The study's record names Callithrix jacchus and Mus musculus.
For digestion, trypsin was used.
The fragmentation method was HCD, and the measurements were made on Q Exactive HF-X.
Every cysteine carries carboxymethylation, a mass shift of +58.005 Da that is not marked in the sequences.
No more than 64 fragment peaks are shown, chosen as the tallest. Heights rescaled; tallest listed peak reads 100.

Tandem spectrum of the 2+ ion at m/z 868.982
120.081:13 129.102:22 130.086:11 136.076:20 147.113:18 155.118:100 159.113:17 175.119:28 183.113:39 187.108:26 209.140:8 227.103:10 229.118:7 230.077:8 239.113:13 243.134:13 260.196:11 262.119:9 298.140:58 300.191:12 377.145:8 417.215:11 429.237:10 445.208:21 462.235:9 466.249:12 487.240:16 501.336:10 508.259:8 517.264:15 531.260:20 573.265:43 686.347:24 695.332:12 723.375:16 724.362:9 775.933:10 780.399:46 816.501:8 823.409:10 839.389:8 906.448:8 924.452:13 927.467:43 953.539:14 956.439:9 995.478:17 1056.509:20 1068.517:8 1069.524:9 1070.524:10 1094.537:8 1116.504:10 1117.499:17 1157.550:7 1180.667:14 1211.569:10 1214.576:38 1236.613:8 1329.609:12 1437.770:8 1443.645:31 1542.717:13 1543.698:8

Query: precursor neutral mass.
1735.949 Da, where the mass equals 2 times (m/z − 1.00728).

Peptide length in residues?
Length: 16 residues.

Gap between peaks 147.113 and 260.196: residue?
That is a gap of 113.083, so it matches leucine or isoleucine (L/I) (residue mass 113.084).

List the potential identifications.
{"SVIEQGGIHTVDQLIK": "99%"}

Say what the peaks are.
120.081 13 ?
129.102 22 y1-H2O
130.086 11 y1-NH3
136.076 20 ?
147.113 18 y1
155.118 100 ?
159.113 17 a2
175.119 28 ?
183.113 39 ?
187.108 26 b2
209.140 8 ?
227.103 10 ?
229.118 7 ?
230.077 8 ?
239.113 13 ?
243.134 13 ?
260.196 11 y2
262.119 9 ?
298.140 58 ?
300.191 12 b3
377.145 8 ?
417.215 11 ?
429.237 10 b4
445.208 21 ?
462.235 9 ?
466.249 12 ?
487.240 16 ?
501.336 10 y4
508.259 8 ?
517.264 15 ?
531.260 20 ?
573.265 43 ?
686.347 24 ?
695.332 12 ?
723.375 16 ?
724.362 9 ?
775.933 10 y14^2
780.399 46 ?
816.501 8 ?
823.409 10 ?
839.389 8 ?
906.448 8 ?
924.452 13 ?
927.467 43 ?
953.539 14 y8
956.439 9 ?
995.478 17 ?
1056.509 20 ?
1068.517 8 ?
1069.524 9 ?
1070.524 10 ?
1094.537 8 ?
1116.504 10 ?
1117.499 17 ?
1157.550 7 ?
1180.667 14 y11
1211.569 10 ?
1214.576 38 ?
1236.613 8 b12
1329.609 12 ?
1437.770 8 y13
1443.645 31 ?
1542.717 13 ?
1543.698 8 ?

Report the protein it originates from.
Programmed cell death 6-interacting protein (PDCD6IP, A0A8I3WTT0, Callithrix jacchus), residues 428 to 443.

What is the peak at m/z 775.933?
m/z 775.933 is assigned as y14^2, that is, the last 14 residues (IEQGGIHTVDQLIK), charge 2+.

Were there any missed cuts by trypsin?
No missed sites.

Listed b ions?
b2, b3, b4 and b12.